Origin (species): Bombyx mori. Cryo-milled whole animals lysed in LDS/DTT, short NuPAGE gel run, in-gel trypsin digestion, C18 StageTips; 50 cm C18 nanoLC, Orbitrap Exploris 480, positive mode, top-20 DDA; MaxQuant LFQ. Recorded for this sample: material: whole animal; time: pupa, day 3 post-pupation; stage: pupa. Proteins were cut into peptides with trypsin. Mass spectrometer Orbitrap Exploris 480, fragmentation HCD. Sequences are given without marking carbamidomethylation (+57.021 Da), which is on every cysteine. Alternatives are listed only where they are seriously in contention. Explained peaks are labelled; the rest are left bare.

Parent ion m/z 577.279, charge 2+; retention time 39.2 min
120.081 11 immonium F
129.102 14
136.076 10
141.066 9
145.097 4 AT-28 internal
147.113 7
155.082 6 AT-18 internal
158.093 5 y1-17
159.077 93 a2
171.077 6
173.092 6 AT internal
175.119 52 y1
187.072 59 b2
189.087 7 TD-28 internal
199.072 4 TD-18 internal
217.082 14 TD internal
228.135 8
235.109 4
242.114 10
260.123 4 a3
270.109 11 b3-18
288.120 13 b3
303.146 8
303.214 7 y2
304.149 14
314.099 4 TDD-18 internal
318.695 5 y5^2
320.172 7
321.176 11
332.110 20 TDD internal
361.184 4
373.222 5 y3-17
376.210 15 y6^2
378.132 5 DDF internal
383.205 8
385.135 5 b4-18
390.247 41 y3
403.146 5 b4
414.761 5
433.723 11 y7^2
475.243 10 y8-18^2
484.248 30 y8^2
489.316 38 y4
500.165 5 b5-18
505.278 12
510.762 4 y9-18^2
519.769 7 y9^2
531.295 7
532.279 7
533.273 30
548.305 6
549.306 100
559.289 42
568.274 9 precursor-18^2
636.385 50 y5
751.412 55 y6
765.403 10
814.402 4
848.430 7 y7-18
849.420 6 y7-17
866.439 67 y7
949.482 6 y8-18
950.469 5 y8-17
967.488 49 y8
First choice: DATDDFVSKR (confidence 99%)
Chemical formula: C48H76N14O19
Calculated monoisotopic mass: 1152.5411 Da
Matched intensity: 69%
Backbone bonds with an ion: 9 of 9
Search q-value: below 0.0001
Observed mass: 1152.543 Da
Residues whose order the peaks leave open: none